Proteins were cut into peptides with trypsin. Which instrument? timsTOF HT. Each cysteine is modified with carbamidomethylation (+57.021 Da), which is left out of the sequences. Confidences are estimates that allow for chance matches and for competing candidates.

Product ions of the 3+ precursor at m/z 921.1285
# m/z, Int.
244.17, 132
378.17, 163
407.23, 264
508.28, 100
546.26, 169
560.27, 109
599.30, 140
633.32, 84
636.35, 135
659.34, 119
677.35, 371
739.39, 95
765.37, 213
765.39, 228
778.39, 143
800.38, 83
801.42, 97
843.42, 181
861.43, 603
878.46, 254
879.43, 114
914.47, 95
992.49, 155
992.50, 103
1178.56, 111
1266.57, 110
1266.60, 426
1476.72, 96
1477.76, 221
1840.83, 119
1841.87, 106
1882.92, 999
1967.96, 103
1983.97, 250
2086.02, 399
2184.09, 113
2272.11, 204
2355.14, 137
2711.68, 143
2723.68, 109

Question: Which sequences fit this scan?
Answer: VDYLSVTTPYGISVSDWIEQTYPK (very strong, 99%)

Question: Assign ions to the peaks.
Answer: {"244.17": "y2", "378.17": "b3", "407.23": "y3", "508.28": "y4", "560.27": "b5-H2O", "636.35": "y5", "659.34": "b6-H2O", "677.35": "b6", "765.39": "y6", "778.39": "b7", "861.43": "b8-H2O", "878.46": "y7", "879.43": "b8", "992.49": "y17²⁺", "1178.56": "b11-H2O", "1266.60": "y10", "1477.76": "b14-H2O", "1882.92": "y16", "1983.97": "y17", "2184.09": "y19", "2355.14": "b21"}

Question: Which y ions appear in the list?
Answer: y2, y3, y4, y5, y6, y7, y10, y16, y17 and y19.

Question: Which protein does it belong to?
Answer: Capsid and scaffold protein (A0A6M4B771, Pseudomonas phage), residues 270 to 293.